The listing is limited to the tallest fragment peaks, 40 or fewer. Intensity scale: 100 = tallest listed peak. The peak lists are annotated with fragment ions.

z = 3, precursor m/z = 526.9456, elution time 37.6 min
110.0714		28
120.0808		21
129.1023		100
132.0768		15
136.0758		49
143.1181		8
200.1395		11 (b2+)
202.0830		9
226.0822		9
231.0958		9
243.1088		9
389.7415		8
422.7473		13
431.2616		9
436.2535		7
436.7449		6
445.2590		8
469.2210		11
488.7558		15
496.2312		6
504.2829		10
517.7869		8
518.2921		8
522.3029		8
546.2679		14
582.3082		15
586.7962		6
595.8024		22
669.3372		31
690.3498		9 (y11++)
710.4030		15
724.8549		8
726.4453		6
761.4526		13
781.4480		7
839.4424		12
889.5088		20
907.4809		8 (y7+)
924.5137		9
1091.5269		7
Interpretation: AKTEIEKLQMKEM
Match confidence: low, 60%
Other contenders: n/a
Measured neutral mass: 1577.815 Da

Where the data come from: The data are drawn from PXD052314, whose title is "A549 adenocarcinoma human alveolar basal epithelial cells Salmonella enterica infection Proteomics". The study covers Escherichia coli and Homo sapiens. The peptides went into the measurement without being digested by a protease. MS/MS on Orbitrap Exploris 480, fragmentation by HCD.